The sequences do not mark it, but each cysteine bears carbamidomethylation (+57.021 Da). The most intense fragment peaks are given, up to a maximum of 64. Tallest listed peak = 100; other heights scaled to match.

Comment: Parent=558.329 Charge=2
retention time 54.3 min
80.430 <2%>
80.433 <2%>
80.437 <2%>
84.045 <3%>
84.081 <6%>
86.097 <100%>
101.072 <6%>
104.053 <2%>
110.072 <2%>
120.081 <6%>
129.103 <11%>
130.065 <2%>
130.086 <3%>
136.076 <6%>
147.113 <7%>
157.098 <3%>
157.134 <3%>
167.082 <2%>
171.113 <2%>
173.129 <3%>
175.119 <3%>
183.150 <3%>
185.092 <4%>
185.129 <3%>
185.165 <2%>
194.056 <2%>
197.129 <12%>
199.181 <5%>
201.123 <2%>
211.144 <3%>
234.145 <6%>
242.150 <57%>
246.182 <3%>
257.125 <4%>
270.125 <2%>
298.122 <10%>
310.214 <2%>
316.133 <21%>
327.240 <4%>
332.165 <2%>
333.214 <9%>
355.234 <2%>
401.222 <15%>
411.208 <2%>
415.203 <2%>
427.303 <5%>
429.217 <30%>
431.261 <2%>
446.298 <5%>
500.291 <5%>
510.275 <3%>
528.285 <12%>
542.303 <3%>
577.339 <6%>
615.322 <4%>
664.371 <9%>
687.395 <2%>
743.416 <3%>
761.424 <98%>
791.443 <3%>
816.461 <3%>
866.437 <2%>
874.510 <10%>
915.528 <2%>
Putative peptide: GALLPSMIVSK [very high]
Mods: none | Formula: C50H90N12O14S | Theoretical neutral mass: 1114.6420 Da | Explained intensity: 79% | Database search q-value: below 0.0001 | Neutral mass: 1114.643 Da
Peaks accounted for:
- 86.097: Imm-L/I
- 761.424: y7+
- 242.150: b3+
- 429.217: int LPSM
- 316.133: int PSM
- 528.285: int PSMIV
- 129.103: y1-H2O+
- 298.122: int PSM-H2O
- 874.510: y8+
- 664.371: y6+
- 333.214: y3+
- 147.113: y1+
- 234.145: y2+
- 101.072: a2+
- 84.081: Imm-K-NH3
- 577.339: y5+
- 446.298: y4+
- 185.092: int PS
- 327.240: a4+
- 615.322: int PSMIVS
- 157.134: int AL-CO
- 743.416: y7-H2O+
- 157.098: int PS-CO
- 130.086: y1-NH3+
- 183.150: int LP-CO
- 211.144: int LP
- 185.129: int AL
- 355.234: b4+
- 104.053: Imm-M
- 332.165: int SMI
- 167.082: int PS-H2O

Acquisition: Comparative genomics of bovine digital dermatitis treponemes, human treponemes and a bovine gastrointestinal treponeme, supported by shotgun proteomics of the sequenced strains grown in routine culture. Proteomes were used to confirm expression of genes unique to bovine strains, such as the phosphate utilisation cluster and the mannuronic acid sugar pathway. Conditions of this sample: organism: Treponema phagedenis; material: cell pellet. The digesting enzyme was trypsin. Instrument = Q Exactive.